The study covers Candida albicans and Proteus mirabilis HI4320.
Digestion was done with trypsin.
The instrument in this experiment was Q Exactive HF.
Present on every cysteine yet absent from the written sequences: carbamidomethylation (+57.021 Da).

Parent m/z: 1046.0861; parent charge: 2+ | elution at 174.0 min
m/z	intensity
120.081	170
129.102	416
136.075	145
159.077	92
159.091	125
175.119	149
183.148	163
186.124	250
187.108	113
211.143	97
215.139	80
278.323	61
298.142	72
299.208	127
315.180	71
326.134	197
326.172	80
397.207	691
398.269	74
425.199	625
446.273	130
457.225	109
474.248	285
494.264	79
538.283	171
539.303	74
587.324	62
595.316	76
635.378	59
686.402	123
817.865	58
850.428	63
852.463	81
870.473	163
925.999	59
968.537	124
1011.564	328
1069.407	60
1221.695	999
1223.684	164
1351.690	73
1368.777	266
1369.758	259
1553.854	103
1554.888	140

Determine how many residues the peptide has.
19 residues in total.

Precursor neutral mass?
With 1.00728 as the proton mass, (m/z − 1.00728) × 2 = 2090.158 Da.

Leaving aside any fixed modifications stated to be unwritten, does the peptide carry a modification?
Yes. Modification entry: cyclisation to pyroglutamate on the N-terminus.

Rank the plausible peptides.
[Gln->pyro-Glu]-QVDVLGKFPLPVEVIPMAR - 99%

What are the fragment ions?
175.12: y1, 474.25: y4, 587.32: y5, 686.40: y6, 1011.56: y9, 1221.70: y11, 1368.78: y12, 326.13: b3, 425.20: b4, 538.28: b5, 595.32: b6, 870.47: b8, 457.23: y4-NH3, 852.46: b8-H2O, 298.14: a3, 397.21: a4, 183.15: int(PL-CO), 186.12: int(GK), 211.14: int(PL), 299.21: int(LGK), 326.17: int(PVE), 446.27: int(LGKF), 635.38: int(PLPVEV), 120.08: imm(F)

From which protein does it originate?
Ribose-5-phosphate isomerase A (rpiA, B4F0Q0, Proteus mirabilis), residues 122 to 140.

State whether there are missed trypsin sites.
The sequence shows 1: after K7.

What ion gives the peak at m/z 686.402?
m/z: 686.402 | Ion: y6 | Description: the last 6 residues (VIPMAR), charge 1+